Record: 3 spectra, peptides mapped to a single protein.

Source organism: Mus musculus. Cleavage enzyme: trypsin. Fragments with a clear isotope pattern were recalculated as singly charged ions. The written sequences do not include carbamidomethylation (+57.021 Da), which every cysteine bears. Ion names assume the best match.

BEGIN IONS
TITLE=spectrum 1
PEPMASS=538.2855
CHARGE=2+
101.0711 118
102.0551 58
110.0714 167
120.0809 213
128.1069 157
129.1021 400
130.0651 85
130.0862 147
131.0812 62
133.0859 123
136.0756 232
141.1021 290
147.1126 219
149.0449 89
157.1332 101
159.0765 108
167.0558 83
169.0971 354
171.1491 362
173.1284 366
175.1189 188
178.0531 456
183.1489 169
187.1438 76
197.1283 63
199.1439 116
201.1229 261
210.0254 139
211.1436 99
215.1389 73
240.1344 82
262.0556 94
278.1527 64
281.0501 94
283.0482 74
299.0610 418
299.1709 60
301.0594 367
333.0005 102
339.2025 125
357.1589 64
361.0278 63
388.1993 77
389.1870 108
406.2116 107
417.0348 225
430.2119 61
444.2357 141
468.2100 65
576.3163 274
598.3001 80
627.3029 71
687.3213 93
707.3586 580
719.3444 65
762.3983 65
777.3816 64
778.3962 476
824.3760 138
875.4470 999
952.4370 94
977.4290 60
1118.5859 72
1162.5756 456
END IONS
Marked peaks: 147.1126 (y1 +K); 278.1527 (y2 +M); 406.2116 (y3 +Q); 576.3163 (y5 +GI); 707.3586 (y6 +M); 778.3962 (y7 +A); 875.4470 (y8 +P); 201.1229 (b2 +VT); 129.1021 (y1-H2O); 130.0862 (y1-NH3); 388.1993 (y3-H2O); 389.1870 (y3-NH3); 173.1284 (a2); 299.1709 (internal GIQ); 357.1589 (internal PAMG); 430.2119 (internal MGIQ); 598.3001 (internal PAMGIQ); 101.0711 (imm Q)
Proposed peptide: VTPAMGIQMK (firm)

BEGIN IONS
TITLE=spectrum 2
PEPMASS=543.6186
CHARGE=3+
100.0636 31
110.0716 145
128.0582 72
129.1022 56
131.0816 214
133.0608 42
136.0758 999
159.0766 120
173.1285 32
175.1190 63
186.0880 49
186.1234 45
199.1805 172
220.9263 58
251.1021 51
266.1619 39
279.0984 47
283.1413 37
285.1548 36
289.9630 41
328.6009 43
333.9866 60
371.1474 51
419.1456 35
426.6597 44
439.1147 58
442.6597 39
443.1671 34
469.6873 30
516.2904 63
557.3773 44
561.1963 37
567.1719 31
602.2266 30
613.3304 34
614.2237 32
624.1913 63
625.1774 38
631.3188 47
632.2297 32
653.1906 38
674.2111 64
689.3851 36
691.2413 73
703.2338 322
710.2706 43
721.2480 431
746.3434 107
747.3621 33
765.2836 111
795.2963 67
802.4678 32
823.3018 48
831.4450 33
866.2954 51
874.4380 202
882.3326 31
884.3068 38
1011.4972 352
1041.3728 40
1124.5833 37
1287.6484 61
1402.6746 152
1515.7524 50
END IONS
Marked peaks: 175.1190 (y1 +R); 516.2904 (y4 +NVQ); 631.3188 (y5 +D); 746.3434 (y6 +D); 874.4380 (y7 +K); 1011.4972 (y8 +H); 1124.5833 (y9 +I); 1287.6484 (y10 +Y); 1402.6746 (y11 +D); 1515.7524 (y12 +I); 199.1805 (a2); 251.1021 (internal DY-CO); 266.1619 (internal HK); 279.0984 (internal DY); 110.0716 (imm H); 136.0758 (imm Y)
Proposed peptide: LIDYIHKDDNVQR (firm)

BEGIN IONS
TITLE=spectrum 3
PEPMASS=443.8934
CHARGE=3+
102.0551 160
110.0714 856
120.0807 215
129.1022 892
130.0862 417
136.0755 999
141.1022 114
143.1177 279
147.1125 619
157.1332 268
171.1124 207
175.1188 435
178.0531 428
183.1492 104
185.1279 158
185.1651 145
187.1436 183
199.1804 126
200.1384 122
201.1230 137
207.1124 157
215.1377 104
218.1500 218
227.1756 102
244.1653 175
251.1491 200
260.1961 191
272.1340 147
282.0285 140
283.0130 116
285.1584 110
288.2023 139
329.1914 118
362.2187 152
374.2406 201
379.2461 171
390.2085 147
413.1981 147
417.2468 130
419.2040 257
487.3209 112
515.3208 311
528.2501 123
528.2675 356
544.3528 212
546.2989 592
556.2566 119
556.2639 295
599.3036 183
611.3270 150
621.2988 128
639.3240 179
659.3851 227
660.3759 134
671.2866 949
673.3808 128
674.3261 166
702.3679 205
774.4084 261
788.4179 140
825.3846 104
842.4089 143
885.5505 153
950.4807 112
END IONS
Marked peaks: 175.1188 (y1 +R); 390.2085 (y3 +NT); 546.2989 (y5 +GV); 659.3851 (y6 +L); 774.4084 (y7 +D); 272.1340 (b2 +RD); 419.2040 (b3 +F); 556.2639 (b4 +H); 671.2866 (b5 +D); 528.2675 (a4); 110.0714 (imm H); 120.0807 (imm F)
Proposed peptide: RDFHDLGVNTR (firm)

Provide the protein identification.
Piwi-like protein 1 (Piwil1, Q9JMB7).

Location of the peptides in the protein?
RDFHDLGVNTR (85-95), LIDYIHKDDNVQR (425-437), VTPAMGIQMK (519-528).

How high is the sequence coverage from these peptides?
A total of 34 of 862 residues (4%).